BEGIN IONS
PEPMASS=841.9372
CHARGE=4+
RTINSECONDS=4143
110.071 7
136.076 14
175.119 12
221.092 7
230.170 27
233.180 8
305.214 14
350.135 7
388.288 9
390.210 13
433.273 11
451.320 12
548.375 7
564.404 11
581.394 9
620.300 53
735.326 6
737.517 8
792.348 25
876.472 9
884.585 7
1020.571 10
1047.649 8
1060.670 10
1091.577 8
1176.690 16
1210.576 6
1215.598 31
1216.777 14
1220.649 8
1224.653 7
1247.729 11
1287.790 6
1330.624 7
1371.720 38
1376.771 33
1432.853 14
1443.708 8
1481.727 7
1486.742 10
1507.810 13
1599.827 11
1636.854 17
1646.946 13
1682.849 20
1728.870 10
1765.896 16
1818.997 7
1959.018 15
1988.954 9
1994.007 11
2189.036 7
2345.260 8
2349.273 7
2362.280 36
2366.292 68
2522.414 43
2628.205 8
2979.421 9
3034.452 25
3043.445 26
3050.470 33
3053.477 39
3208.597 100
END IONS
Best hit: (tmtpro)-K(tmtpro)FYEAEMEELDFK(tmtpro)GDTEQSR (confidence 99%)
PTMs: a TMTpro tag on the N-terminus, a TMTpro tag on K1 and a TMTpro tag on K13; Elemental formula: C130[13C]21H233N29[15N]6O48S; Precursor error: +2.4 ppm; Bonds covered: 17 of 19; Species: Rattus norvegicus; Neutral mass: 3363.720 Da; Order taken from the database: T16-E17, Q18-S19
Fragment assignments: Y immonium 136.076; y(1) 175.119; tag ion 305.214; y(3) 390.210; y(5) 620.300; y(6) 735.326; b(1) 737.517; y(7) 792.348; b(2) 884.585; b(3) 1047.649; b(4) 1176.690; y(8) 1224.653; b(5) 1247.729; y(9) 1371.720; b(6) 1376.771; y(10) 1486.742; b(7) 1507.810; y(11) 1599.827; b(8) 1636.854; y(12) 1728.870; b(9) 1765.896; y(14) 1988.954; b(11) 1994.007; y(16) 2189.036; y(19) 2628.205

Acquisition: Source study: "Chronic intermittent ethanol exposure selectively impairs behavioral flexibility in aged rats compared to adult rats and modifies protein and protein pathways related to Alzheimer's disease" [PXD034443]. The sample was taken from Rattus norvegicus. Experimental condition: material: hippocampus; time: young adult (8 weeks old at start); tmt mix: ethanol gavage and water gavage rats; fraction: 23. For digestion, trypsin was used. Recorded on Q Exactive HF.